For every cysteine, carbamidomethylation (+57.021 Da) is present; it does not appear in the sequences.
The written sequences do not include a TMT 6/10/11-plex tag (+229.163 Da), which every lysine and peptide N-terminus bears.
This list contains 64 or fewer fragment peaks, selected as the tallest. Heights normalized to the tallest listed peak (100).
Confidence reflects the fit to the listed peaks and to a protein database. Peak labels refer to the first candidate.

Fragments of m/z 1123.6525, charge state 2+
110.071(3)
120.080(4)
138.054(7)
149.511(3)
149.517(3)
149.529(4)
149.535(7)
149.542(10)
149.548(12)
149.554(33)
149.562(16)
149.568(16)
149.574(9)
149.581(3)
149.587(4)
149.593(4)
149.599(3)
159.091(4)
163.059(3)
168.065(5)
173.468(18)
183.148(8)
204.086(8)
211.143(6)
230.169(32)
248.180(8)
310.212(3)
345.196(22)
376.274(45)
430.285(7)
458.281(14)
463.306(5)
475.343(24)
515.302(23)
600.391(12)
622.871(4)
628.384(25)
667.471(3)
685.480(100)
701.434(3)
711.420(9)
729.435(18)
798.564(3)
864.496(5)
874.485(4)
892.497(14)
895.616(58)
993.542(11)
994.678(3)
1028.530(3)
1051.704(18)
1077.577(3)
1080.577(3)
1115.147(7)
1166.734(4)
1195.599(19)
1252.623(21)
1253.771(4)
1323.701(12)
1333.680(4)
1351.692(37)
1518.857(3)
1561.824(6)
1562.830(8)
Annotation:
* 376.274 = y1 +K
* 475.343 = y2 +V
* 685.480 = y4 +PI
* 798.564 = y5 +I
* 895.616 = y6 +P
* 994.678 = y7 +V
* 1051.704 = y8 +G
* 1166.734 = y9 +D
* 1253.771 = y10 +S
* 345.196 = b1 +D
* 458.281 = b2 +I
* 515.302 = b3 +G
* 628.384 = b4 +I
* 729.435 = b5 +T
* 892.497 = b6 +Y
* 993.542 = b7 +T
* 1080.577 = b8 +S
* 1195.599 = b9 +D
* 1252.623 = b10 +G
* 1351.692 = b11 +V
* 1561.824 = b13 +PI
* 667.471 = y4-H2O
* 711.420 = b5-H2O
* 874.485 = b6-H2O
* 1333.680 = b11-H2O
* 430.285 = a2
* 600.391 = a4
* 701.434 = a5
* 864.496 = a6
* 1323.701 = a11
* 1115.147 = p-NH3(2+)
* 183.148 = int. PI-CO
* 211.143 = int. PI
* 310.212 = int. VPI
* 230.169 = cleaved tag
* 1562.830 = b13 iso1
Proposed sequence: DIGITYTSDGVPIPIVK, probability 0.99
Chemical formula: C98[13C]8H174N20[15N]2O30
Calculated monoisotopic mass: 2245.2975 Da
Explained intensity: 75%
Cleavages seen: 15 of 16
Protein match: Uncharacterized protein (CTHT_0006440, G0RYE8)
Precursor neutral mass: 2245.290 Da
Order not fixed by the main ion series: P14-I15

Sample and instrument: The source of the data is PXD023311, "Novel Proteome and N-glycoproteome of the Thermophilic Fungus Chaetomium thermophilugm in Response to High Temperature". Sample organism: Thermochaetoides thermophila. Digestion protease: trypsin. Measured on Q Exactive Plus (HCD).